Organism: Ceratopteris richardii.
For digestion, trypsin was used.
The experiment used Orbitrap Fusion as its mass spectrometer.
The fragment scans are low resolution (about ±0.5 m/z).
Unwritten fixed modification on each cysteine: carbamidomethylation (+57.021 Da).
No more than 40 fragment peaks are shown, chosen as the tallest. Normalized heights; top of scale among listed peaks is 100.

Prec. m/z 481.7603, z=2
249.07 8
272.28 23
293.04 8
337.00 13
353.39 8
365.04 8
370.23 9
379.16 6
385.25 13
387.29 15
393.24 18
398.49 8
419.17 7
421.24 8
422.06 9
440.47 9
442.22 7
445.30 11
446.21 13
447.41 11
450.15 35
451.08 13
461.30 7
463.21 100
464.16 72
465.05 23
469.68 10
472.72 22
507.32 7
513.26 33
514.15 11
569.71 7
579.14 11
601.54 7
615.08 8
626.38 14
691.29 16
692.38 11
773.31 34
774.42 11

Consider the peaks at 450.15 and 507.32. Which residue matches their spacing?
It works out to 57.17, which fits glycine (G) (residue mass 57.02).

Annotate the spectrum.
- 385.25: y3
- 513.26: y5
- 626.38: y6
- 773.31: y7
- 387.29: y7^2+
- 337.00: b2
- 450.15: b3
- 507.32: b4
- 691.29: b6
- 472.72: p-18^2+
- 451.08: b3 M+1
- 514.15: y5 M+1
- 774.42: y7 M+1

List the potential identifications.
{"[Acetyl]-M[Oxidation]FLGAIPR": "99%"}

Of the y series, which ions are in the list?
y3, y5, y6 and y7.

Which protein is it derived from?
Uncharacterized protein (KP509_38G011000, A0A8T2Q1U4), residues 1 to 8.

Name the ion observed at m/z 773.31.
What appears at m/z 773.31 is y7, namely the last 7 residues (FLGAIPR), charge 1+.

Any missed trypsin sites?
Zero missed sites.